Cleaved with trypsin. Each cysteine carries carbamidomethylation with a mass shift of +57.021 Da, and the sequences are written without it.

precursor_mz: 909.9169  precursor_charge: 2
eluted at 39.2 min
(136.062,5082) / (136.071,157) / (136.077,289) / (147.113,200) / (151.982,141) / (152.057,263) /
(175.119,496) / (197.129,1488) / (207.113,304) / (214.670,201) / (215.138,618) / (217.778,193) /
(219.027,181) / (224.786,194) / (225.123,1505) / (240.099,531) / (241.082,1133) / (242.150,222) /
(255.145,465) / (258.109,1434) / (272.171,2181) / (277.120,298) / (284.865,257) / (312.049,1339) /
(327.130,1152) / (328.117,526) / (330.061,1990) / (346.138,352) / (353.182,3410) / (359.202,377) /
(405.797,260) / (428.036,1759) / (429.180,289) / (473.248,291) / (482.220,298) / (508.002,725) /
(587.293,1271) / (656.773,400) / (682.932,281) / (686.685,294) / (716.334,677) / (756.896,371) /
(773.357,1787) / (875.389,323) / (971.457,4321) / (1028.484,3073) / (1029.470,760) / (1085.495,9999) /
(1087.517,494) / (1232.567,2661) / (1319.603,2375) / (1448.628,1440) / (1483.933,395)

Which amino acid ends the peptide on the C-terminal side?
Arginine (R)

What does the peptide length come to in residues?
The peptide has 17 residues.

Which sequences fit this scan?
* ELQESFGGPTGENNSPR | 90%
* EQLESFGGPTGENNSPR | 10%
The order of two neighbouring residues is in doubt.

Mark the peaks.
[(1085.495, "y11"), (971.457, "y9"), (353.182, "b3-H2O"), (1028.484, "y10"), (1232.567, "b12"), (1319.603, "y13"), (272.171, "y2"), (773.357, "y7"), (225.123, "b2-H2O"), (1448.628, "y14"), (258.109, "internal QE"), (587.293, "y5"), (1029.470, "b10-NH3"), (716.334, "y6"), (215.138, "a2"), (240.099, "internal QE-H2O"), (175.119, "y1"), (255.145, "y2-NH3"), (359.202, "y3"), (482.220, "b4-H2O"), (473.248, "y4"), (242.150, "internal LQ")]

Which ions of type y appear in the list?
y1, y2, y3, y4, y5, y6, y7, y9, y10, y11, y13 and y14.

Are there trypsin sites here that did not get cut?
No, none.

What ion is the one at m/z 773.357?
m/z: 773.357 | Ion: y7 | Description: the last 7 residues (GENNSPR), charge 1+